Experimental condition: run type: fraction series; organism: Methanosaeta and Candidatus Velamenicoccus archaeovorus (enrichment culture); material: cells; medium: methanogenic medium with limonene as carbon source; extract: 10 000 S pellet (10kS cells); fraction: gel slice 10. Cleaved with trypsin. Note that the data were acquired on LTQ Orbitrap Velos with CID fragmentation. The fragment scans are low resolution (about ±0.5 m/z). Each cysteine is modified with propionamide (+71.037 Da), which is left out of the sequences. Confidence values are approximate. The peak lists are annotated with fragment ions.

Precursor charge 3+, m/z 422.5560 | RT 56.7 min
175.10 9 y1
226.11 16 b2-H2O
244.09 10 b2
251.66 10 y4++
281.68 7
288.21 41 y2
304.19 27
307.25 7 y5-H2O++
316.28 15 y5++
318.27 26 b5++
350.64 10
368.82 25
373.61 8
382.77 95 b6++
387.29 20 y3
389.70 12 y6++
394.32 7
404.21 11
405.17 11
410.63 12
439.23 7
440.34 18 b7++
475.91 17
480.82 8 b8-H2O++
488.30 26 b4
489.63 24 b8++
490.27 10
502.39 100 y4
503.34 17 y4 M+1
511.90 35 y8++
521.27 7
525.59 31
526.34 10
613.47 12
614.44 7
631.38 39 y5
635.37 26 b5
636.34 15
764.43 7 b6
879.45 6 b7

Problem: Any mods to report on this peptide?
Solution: None.

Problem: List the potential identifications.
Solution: DKPFFEDVLR (secure)

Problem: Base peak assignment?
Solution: m/z 502.39 corresponds to y4, i.e. the last 4 residues (DVLR), charge 1+.

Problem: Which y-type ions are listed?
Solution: y1, y2, y3, y4, y5, y6 and y8.